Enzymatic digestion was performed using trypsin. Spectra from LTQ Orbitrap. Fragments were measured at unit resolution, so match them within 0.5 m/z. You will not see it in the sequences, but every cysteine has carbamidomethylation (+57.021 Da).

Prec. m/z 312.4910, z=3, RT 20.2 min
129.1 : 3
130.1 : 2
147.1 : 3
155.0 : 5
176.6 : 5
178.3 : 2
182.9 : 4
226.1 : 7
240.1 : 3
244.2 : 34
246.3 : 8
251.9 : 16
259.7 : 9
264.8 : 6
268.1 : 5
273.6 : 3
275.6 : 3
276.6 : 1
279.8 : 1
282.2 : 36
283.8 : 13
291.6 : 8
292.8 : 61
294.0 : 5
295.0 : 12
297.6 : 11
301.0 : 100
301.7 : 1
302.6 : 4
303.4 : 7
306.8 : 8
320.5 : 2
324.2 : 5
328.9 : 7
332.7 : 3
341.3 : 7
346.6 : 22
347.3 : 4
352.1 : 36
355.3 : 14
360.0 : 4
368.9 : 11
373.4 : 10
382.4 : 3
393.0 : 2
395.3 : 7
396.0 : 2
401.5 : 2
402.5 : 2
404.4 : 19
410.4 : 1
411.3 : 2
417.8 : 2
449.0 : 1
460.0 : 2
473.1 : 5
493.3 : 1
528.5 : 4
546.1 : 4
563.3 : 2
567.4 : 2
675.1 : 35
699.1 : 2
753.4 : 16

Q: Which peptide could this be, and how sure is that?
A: VHDPNEPK (99%)

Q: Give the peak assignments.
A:
147.1 y(1)
244.2 y(2)
282.2 b(5)²⁺
283.8 y(5)-H2O²⁺
292.8 y(5)²⁺
324.2 a(3)
346.6 b(6)²⁺
352.1 b(3)
355.3 y(3)-H2O
373.4 y(3)
395.3 b(7)²⁺
563.3 b(5)

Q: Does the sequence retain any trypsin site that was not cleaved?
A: It has none.

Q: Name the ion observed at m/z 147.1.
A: m/z 147.1 represents y(1), namely the last residue (K), charge 1+.

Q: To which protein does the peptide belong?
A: Uncharacterized protein (NPIL_72651, A0A8X6IZR8), residues 51 to 58.

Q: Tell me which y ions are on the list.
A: y1, y2, y3 and y5.